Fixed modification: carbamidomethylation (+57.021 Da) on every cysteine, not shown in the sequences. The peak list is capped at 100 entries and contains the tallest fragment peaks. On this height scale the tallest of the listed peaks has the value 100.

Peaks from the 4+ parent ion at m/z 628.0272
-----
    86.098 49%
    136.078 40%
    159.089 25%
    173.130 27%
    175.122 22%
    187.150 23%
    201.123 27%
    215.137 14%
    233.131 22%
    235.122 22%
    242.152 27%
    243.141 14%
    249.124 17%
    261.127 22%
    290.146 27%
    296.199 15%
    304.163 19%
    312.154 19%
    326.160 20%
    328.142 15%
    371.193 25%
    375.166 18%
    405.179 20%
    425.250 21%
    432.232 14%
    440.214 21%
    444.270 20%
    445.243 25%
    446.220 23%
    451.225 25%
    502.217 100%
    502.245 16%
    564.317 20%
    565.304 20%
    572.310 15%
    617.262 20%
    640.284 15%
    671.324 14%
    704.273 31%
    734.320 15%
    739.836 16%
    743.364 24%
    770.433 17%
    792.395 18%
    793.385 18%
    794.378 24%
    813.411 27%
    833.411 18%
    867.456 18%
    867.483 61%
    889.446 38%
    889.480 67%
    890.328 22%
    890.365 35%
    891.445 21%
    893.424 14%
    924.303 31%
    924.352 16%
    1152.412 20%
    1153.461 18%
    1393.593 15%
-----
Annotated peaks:
y1 +R: 175.122
y2 +D: 290.146
y3 +D: 405.179
y4 +P: 502.217
y5 +D: 617.262
y6 +S: 704.273
y7 +W: 890.365
b2 +LQ: 242.152
b3 +E: 371.193
b7: 833.411
b12: 1393.593
immonium L/I: 86.098
immonium W: 159.089
Top candidate: LQEVPHEGPMCDLLWSDPDDR
Confidence: confident, 99%
PTMs: only the fixed ones | Chemical formula: C107H161N29O37S2 | Calculated mass: 2508.1050 Da | Precursor mass error: -10.1 ppm | Explained intensity: 28% | Backbone bonds with an ion: 11 of 20 | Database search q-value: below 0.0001 | Observed mass: 2508.080 Da | Order taken from the database: L1-Q2, V4-E7, G8-D12

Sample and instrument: The sample was taken from Homo sapiens. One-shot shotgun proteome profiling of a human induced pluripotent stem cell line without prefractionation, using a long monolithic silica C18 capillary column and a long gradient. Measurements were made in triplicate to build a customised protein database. Tryptic digest of 4 µg cell lysate injected directly onto a 2 m, 100 µm i.d. monolithic silica C18 capillary column; 8 h gradient at 500 nL/min; TripleTOF 5600. The sample: strain: 201B7 induced pluripotent stem cell line (passage 32); material: cell lysate tryptic digest. The enzyme used for digestion was trypsin. MS/MS acquired on TripleTOF 5600.